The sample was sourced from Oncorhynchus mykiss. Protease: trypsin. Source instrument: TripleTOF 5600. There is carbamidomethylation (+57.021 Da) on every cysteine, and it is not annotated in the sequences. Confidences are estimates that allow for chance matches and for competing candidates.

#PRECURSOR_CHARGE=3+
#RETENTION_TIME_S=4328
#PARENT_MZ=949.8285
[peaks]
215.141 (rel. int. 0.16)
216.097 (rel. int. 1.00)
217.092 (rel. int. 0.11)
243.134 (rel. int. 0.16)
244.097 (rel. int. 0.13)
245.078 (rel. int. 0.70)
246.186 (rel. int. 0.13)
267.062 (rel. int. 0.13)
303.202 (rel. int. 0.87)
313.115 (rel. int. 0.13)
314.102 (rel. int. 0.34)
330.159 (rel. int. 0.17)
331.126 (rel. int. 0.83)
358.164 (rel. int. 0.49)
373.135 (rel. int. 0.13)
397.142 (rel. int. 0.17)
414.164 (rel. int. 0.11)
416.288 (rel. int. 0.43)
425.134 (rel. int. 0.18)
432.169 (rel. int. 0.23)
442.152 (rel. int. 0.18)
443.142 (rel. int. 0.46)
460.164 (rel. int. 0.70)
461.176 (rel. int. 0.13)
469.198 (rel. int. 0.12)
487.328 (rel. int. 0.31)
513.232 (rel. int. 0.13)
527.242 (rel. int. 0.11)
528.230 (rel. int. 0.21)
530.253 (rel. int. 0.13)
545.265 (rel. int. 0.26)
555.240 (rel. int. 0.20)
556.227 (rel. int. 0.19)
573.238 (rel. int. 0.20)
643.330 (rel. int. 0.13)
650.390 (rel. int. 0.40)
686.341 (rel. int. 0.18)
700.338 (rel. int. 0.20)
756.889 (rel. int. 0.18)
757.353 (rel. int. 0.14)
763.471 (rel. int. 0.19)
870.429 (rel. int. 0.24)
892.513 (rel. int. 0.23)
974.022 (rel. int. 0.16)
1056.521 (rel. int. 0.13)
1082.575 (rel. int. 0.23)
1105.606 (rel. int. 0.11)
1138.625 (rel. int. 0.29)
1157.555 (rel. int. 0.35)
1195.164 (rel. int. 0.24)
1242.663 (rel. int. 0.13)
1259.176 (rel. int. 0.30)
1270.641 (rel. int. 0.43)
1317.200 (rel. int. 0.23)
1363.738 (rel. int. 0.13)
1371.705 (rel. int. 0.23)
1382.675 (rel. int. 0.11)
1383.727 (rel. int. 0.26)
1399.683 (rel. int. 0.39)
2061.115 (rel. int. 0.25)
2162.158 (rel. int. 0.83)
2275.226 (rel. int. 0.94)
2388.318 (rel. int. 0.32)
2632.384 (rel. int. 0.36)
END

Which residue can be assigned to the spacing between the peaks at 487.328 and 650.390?
Here the gap is 163.062, a match for tyrosine (Y) with its residue mass of 163.063.

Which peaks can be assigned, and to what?
303.202 → y3
416.288 → y4
487.328 → y5
650.390 → y6
763.471 → y7
892.513 → y8
974.022 → y17++
2061.115 → y18
2162.158 → y19
2275.226 → y20
2388.318 → y21
1259.176 → y22++
2632.384 → y23
216.097 → b2
331.126 → b3
460.164 → b4
686.341 → b6
1371.705 → y24-H2O++
313.115 → b3-H2O
314.102 → b3-NH3
442.152 → b4-H2O
443.142 → b4-NH3
555.240 → b5-H2O
556.227 → b5-NH3
432.169 → a4
215.141 → int IT
243.134 → int EI
245.078 → int DE
373.135 → int QDE

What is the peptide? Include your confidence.
SQDEIITNSQVLRDENIELYAIGVK
Estimated probability: 99%

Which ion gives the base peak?
Assignment for m/z 216.097: b2, i.e. the first 2 residues (SQ), charge 1+.